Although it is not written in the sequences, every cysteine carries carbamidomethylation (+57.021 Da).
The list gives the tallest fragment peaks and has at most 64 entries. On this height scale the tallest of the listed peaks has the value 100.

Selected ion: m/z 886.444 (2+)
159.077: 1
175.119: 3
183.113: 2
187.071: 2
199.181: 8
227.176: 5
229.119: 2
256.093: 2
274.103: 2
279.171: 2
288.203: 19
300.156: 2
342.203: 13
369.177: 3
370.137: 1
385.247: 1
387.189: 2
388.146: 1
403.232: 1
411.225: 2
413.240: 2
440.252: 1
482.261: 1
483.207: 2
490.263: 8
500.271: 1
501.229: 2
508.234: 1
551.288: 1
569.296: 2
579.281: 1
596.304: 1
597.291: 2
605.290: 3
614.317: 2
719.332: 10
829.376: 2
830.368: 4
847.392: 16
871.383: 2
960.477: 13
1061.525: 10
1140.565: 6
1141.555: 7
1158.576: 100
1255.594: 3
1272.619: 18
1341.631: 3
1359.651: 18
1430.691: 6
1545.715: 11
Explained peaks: 175.119 -> y1, 288.203 -> y2, 403.232 -> y3, 490.263 -> y4, 605.290 -> y5, 719.332 -> y6, 847.392 -> y7, 960.477 -> y8, 1061.525 -> y9, 1158.576 -> y10, 1272.619 -> y11, 1359.651 -> y12, 1430.691 -> y13, 1545.715 -> y14, 227.176 -> b2, 342.203 -> b3, 413.240 -> b4, 500.271 -> b5, 614.317 -> b6, 829.376 -> y7-H2O, 830.368 -> y7-NH3, 1140.565 -> y10-H2O, 1141.555 -> y10-NH3, 1255.594 -> y11-NH3, 1341.631 -> y12-H2O, 482.261 -> b5-H2O, 596.304 -> b6-H2O, 597.291 -> b6-NH3, 199.181 -> a2, 385.247 -> a4, 159.077 -> AS internal, 187.071 -> DA internal, 229.119 -> LD internal, 256.093 -> DAS-H2O internal, 274.103 -> DAS internal, 300.156 -> LDA internal, 387.189 -> LDAS internal, 388.146 -> DASN internal, 440.252 -> PTLQ internal
Putative peptide: LLDASNPTLQNDSDLR
Confidence: 0.99
Modified residues: none | Monoisotopic mass: 1770.8748 Da | Explained intensity: 94% | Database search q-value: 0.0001 | Observed mass: 1770.873 Da | Residues the ladder does not order: none

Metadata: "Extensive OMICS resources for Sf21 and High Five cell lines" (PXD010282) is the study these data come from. Organisms in this study: Spodoptera frugiperda and Trichoplusia ni. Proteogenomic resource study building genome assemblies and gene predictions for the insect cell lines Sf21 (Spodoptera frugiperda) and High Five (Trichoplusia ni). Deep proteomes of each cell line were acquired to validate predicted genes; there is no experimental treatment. Sample conditions: strain: High Five; material: cells; extract: tryptic peptides, high pH reversed-phase prefractionated; method: MaxQuant Andromeda peak list, HCD FTMS. The protease used was trypsin. Fragments with a clear isotope pattern were recalculated as singly charged ions.